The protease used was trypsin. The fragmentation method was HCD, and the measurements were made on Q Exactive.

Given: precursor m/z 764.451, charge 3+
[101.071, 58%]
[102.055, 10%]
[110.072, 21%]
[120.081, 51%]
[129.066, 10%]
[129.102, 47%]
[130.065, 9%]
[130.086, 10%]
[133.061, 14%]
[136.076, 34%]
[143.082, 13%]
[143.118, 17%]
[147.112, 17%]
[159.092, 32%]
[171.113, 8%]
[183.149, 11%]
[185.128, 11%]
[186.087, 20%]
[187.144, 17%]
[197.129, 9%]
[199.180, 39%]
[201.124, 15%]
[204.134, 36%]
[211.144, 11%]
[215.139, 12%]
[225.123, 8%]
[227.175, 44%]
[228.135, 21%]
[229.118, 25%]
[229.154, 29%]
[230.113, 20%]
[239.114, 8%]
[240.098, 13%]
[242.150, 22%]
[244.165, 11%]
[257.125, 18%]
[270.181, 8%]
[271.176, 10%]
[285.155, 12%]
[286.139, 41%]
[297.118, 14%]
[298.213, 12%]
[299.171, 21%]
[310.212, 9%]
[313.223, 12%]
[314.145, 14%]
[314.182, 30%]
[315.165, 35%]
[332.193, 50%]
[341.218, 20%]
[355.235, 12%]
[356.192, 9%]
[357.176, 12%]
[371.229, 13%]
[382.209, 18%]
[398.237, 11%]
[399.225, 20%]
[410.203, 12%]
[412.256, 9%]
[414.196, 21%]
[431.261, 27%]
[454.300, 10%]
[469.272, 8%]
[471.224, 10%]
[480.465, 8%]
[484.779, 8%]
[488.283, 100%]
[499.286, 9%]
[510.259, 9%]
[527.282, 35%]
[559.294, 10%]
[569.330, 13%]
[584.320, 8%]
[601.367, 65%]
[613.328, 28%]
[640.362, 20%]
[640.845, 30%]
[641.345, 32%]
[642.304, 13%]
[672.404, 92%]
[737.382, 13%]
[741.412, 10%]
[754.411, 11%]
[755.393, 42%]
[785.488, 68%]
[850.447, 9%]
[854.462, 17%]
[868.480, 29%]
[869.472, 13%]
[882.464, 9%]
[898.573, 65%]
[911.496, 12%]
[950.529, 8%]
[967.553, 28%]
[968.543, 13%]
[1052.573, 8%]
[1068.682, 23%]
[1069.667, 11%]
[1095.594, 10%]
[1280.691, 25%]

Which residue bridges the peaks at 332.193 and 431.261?
Here the gap is 99.068, a match for valine (V) with its residue mass of 99.068.

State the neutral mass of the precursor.
Evaluating 3 × (m/z − 1.00728) gives 2290.331 Da.

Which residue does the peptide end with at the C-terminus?
Residue: lysine (K).

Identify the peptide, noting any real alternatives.
#1 IDGLQLDLVQQGILLALGVQGK - 99%

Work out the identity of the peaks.
488.283 (y5) | 672.404 (y7) | 785.488 (y8) | 898.573 (y9) | 601.367 (y6) | 101.071 (Imm-Q) | 332.193 (y3) | 129.102 (y1-H2O) | 227.175 (IL internal) | 755.393 (b7) | 286.139 (b3) | 199.180 (IL-CO internal) | 204.134 (y2) | 315.165 (y3-NH3) | 527.282 (b5) | 314.182 (y3-H2O) | 868.480 (b8) | 967.553 (b9) | 431.261 (y4) | 229.118 (b2) | 1280.691 (b12) | 1068.682 (y11) | 242.150 (LQ internal) | 299.171 (GLQ internal) | 414.196 (DGLQ internal) | 228.135 (VQ internal) | 341.218 (LVQ internal) | 640.362 (b6) | 399.225 (b4) | 186.087 (QG internal) | 257.125 (QQ internal) | 143.118 (GL-CO internal) | 147.112 (y1) | 201.124 (a2) | 314.145 (QQG internal) | 371.229 (a4) | 737.382 (b7-H2O) | 357.176 (QLD internal) | 355.235 (LQL internal) | 285.155 (GVQ internal) | 298.213 (LLA internal) | 185.128 (LA internal) | 398.237 (LGVQ internal) | 1095.594 (b10) | 130.086 (y1-NH3) | 499.286 (a5) | 356.192 (VQQ internal) | 510.259 (b5-NH3) | 412.256 (GLQL internal) | 270.181 (LGV internal) | 171.113 (GL internal) | 950.529 (b9-NH3)